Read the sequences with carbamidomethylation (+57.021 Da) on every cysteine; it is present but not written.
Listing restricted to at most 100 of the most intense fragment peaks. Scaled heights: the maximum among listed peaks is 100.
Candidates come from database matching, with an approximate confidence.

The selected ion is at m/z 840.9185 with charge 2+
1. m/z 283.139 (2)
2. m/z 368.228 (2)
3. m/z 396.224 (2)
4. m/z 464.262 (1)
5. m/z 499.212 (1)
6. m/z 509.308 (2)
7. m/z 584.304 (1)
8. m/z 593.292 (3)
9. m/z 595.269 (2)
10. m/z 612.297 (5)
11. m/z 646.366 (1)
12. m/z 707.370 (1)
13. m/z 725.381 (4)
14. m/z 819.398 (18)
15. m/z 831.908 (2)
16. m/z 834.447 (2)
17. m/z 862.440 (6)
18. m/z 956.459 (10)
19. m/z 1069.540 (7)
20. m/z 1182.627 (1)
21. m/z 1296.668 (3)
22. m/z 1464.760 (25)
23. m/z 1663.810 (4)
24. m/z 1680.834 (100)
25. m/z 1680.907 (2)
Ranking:
1. SEPANILHPEEFAAR (99%)
Mods: none
Elemental formula: C74H113N21O24
Calculated mass: 1679.8267 Da
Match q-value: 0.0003
Neutral mass: 1679.822 Da
Order taken from the database: S1-E2, P3-A4, P9-E11, F12-R15
Annotated peaks: 464.26 y4, 819.40 y7, 956.46 y8, 1069.54 y9, 1182.63 y10, 1296.67 y11, 1464.76 y13, 499.21 b5, 612.30 b6, 725.38 b7, 862.44 b8, 595.27 b6-NH3, 707.37 b7-H2O, 584.30 a6, 834.45 a8, 831.91 prec-H2O^2, 1680.83 prec, 283.14 int PAN, 396.22 int PANI, 509.31 int PANIL, 646.37 int PANILH

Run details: Taxon: Caulobacter vibrioides NA1000. Conditions of this sample: strain: NA1000; material: whole cells. Protease used: trypsin. Tandem mass spectra were obtained on timsTOF Pro.